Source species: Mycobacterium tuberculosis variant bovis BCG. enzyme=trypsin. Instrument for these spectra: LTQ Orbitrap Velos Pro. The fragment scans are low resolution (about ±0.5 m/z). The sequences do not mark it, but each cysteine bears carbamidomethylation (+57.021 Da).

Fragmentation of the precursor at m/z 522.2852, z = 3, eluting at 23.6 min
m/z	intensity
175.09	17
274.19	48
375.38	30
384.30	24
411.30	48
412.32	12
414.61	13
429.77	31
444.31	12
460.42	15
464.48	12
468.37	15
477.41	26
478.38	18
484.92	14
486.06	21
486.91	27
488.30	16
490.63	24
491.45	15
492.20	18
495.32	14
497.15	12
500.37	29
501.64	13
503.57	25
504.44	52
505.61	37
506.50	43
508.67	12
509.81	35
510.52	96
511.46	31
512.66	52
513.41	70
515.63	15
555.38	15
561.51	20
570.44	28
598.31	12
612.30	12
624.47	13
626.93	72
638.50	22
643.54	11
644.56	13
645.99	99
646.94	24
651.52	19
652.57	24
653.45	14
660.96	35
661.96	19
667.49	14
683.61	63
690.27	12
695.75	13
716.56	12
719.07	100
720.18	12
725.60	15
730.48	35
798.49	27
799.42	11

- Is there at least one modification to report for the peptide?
  Negative.

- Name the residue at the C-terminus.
  Arginine, i.e. R.

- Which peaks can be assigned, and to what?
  {"y1": 175.09, "y2": 274.19, "y3": 411.30, "y4": 510.52, "y5": 638.50, "y6(2+)": 384.30, "y8(2+)": 477.41, "y10(2+)": 570.44, "y11(2+)": 626.93, "y12(2+)": 683.61, "y13(2+)": 719.07, "b5": 555.38, "b8": 798.49, "b9(2+) or b13(3+)": 464.48, "y3 isotope": 412.32, "y4 isotope": 511.46, "b8 isotope": 799.42}

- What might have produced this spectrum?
  - KAILEGADEQVHVR - 99%

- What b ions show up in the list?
  b5 and b8.

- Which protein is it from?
  UvrABC system protein A (uvrA, P9WQK7), residues 352 to 365.